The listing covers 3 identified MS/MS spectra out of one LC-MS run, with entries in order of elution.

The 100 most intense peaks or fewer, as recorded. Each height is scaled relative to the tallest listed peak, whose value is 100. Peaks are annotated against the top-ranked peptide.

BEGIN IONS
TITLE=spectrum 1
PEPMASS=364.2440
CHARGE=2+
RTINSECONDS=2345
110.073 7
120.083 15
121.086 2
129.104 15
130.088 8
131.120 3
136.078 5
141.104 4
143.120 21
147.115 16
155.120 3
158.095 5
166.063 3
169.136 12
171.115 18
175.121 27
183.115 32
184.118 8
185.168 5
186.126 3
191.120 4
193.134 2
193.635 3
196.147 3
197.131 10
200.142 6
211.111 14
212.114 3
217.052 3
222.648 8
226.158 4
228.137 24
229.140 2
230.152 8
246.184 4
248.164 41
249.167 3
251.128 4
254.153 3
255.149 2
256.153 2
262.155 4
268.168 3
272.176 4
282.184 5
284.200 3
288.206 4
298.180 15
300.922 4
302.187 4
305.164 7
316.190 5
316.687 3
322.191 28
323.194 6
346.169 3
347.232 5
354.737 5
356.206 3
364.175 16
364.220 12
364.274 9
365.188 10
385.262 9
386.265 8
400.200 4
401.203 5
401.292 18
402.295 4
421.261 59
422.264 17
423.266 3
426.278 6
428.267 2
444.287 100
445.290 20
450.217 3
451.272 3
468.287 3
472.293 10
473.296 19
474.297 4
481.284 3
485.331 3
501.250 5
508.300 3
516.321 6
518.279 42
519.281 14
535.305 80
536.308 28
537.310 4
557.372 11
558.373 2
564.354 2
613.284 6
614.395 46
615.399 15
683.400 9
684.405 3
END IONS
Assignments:
147.115 → y1 +K
248.164 → y2 +T
347.232 → y3 +V
444.287 → y4 +P
222.648 → y4++
557.372 → y5 +I
614.395 → y6 +G
171.115 → b2 +LG
284.200 → b3 +I
129.104 → y1-H2O
130.088 → y1-NH3
230.152 → y2-H2O
426.278 → y4-H2O
143.120 → a2
268.168 → internal GIP
298.180 → internal PVT
249.167 → y2 isotope
445.290 → y4 isotope
558.373 → y5 isotope
615.399 → y6 isotope
Candidates, best first:
1. LGIPVTK (high)
Modifications: none
Chemical formula: C34H62N8O9
Cleavages seen: 6 of 6
From protein: PTS sugar transporter subunit IIB (KII88_00430, A0AB35FW15)
Order not shown by the fragments: none

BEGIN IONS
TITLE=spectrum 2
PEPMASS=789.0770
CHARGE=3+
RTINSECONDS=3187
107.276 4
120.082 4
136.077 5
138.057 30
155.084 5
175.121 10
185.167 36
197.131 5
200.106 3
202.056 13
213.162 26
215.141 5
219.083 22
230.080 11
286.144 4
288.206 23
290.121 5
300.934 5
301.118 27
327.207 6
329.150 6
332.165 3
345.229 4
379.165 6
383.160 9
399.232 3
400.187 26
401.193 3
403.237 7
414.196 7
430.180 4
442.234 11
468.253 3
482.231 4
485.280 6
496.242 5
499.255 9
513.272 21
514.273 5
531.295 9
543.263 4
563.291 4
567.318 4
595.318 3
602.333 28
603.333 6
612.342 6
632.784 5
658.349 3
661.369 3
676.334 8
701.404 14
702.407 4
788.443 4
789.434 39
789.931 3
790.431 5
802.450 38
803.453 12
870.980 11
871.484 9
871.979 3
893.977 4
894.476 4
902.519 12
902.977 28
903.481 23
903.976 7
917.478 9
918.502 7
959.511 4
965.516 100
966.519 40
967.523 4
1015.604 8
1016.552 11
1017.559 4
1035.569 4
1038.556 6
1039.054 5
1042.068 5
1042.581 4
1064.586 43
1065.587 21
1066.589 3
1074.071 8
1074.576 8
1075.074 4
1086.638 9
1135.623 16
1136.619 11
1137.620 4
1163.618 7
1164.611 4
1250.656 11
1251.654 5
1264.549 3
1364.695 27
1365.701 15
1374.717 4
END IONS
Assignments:
175.121 → y1 +R
1035.569 → y9
1374.717 → y12 +THT
902.977 → y16++
1038.556 → y19++ +GTI
1074.071 → y20++ +A
219.083 → b2 +AM[Oxidation]
290.121 → b3 +A
870.980 → y16-CH4SO++
893.977 → y16-H2O++
155.084 → b2-CH4SO
430.180 → b5-H2O
543.263 → b6-H2O
120.082 → F immonium
871.484 → y16-CH4SO++ isotope
871.979 → y16-CH4SO++ 2nd isotope
894.476 → y16-H2O++ isotope
903.481 → y16++ isotope
903.976 → y16++ 2nd isotope
1039.054 → y19++ isotope
1074.576 → y20++ isotope
1075.074 → y20++ 2nd isotope
Candidates, best first:
1. AM[Oxidation]AGTIPSFVTHTATTDVLIM[Oxidation]R (fairly high)
Modifications: oxidation on M2 and oxidation on M21
Chemical formula: C102H169N27O33S2
Cleavages seen: 6 of 21
Order not shown by the fragments: A1-M2, G4-I6, P7-V10, T11-T13, A14-M21
Looks chimeric with: IVNDAVYTVAQDLR (2+, m/z 788.94): b2 213.162, y2 288.206, b3 327.207, y3 403.237, b4 442.234, b5 513.272, y4 531.295, y5 602.333, b6 612.342, y6 701.404, y7 802.450, y8 965.516, y9 1064.586, y10 1135.623, y11 1250.656, y12 1364.695

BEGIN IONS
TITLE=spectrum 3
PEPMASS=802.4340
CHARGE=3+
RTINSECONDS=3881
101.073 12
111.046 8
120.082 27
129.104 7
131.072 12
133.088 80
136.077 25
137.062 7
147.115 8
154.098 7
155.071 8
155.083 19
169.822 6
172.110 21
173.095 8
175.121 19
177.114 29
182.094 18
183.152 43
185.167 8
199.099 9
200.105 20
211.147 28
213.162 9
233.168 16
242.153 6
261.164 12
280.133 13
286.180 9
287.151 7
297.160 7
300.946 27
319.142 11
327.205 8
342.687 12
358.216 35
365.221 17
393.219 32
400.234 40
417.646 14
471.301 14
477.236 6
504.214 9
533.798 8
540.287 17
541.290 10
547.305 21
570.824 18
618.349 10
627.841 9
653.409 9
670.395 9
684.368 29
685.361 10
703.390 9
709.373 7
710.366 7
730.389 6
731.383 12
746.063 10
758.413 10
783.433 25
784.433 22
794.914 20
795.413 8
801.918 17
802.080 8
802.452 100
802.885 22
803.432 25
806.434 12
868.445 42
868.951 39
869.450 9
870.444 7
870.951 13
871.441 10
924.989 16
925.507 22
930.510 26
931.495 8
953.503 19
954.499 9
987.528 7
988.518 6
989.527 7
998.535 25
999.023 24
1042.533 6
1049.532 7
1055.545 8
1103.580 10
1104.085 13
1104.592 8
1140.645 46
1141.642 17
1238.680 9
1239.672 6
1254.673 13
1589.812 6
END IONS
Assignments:
175.121 → y1 +R
400.234 → y3 +PQ
547.305 → y4 +F
684.368 → y5 +H
342.687 → y5++
783.433 → y6 +V
930.510 → y7 +F
1140.645 → y9 +PL
570.824 → y9++
1254.673 → y10 +N
627.841 → y10++
709.373 → y11++ +Y
794.914 → y13++ +GN
868.445 → y14++ +F
924.989 → y15++ +I
998.535 → y16++ +F
1103.580 → y18++ +PI
200.105 → b2 +QA
297.160 → b3 +P
670.395 → b6 +IFI
988.518 → b9 +FGN
182.094 → b2-H2O
280.133 → b3-NH3
393.219 → b4-NH3
540.287 → b5-NH3
101.073 → a1
172.110 → a2
183.152 → internal PI-CO
211.147 → internal PI
233.168 → internal IF-CO
261.164 → internal IF
319.142 → internal FGN
358.216 → internal PIF
471.301 → internal PIFI
120.082 → F immonium
136.077 → Y immonium
541.290 → b5-NH3 isotope
784.433 → y6 isotope
795.413 → y13++ isotope
868.951 → y14++ isotope
869.450 → y14++ 2nd isotope
989.527 → b9 isotope
1104.085 → y18++ isotope
1104.592 → y18++ 2nd isotope
1141.642 → y9 isotope
Candidates, best first:
1. QAPIFIFGNYNPLFVHFPQR (high)
Modifications: none
Chemical formula: C118H165N29O26
Cleavages seen: 15 of 19
Order not shown by the fragments: Q1-A2, G8-N9, P12-L13, P18-Q19

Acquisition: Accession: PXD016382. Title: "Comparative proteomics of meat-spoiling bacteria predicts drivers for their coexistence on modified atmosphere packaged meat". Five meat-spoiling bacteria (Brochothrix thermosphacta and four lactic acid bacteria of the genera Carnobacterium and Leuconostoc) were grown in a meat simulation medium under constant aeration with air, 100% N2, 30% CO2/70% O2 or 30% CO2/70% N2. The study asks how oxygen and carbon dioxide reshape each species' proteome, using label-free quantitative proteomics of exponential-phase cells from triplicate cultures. Sample conditions: material: bacterial cells; medium: meat simulation medium; time: exponential growth phase. Peptides were produced with trypsin as the protease. Instrument and fragmentation method: Q Exactive HF-X, HCD.